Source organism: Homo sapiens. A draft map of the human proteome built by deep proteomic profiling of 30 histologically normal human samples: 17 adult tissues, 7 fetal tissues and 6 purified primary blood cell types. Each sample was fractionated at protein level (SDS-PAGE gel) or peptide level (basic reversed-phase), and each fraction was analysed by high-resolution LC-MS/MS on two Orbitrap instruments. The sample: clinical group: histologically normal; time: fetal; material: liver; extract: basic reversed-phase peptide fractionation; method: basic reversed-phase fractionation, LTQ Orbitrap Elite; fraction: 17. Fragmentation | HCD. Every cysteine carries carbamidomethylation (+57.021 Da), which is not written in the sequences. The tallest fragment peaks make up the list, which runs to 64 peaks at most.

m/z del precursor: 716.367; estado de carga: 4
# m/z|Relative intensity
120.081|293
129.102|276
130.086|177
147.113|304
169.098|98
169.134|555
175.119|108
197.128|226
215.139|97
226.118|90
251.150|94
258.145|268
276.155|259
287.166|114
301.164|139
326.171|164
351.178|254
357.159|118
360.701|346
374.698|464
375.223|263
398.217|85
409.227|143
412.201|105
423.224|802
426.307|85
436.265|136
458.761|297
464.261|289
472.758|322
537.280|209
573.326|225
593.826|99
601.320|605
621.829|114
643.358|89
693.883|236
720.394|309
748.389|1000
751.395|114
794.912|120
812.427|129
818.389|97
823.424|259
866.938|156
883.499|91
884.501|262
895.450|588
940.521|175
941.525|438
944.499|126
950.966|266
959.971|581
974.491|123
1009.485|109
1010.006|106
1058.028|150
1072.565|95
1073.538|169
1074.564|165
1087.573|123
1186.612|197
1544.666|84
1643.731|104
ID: GGVHIHFPVEGSGSDTVVIRGPSSDVEK (prob. 0.99)
Theoretical neutral mass: 2861.4308 Da; Bond coverage: 20 of 27; Source protein: Vigilin (HDLBP, Q00341); Precursor neutral mass: 2861.439 Da
Fragment assignments:
- 748.389: b7
- 423.224: b8++
- 601.320: b6
- 895.450: y18++
- 959.971: y19++
- 169.134: internal PV-CO
- 374.698: b7++
- 472.758: b9++
- 720.394: a7
- 147.113: y1
- 120.081: immonium F
- 464.261: b5
- 129.102: y1-H2O
- 258.145: y2-H2O
- 950.966: y19-H2O++
- 375.223: y3
- 276.155: y2
- 823.424: y16++
- 351.178: b4
- 693.883: y13++
- 197.128: internal PV
- 573.326: a6
- 537.280: b10++
- 130.086: y1-NH3
- 326.171: internal PVE
- 866.938: y17++
- 1058.028: y21++
- 301.164: b6++
- 436.265: a5
- 974.491: y9
- 1087.573: y10
- 794.912: y15++
- 751.395: y14++
- 593.826: y11++
- 818.389: y8
- 251.150: internal HI
- 643.358: y12++
- 398.217: internal IHF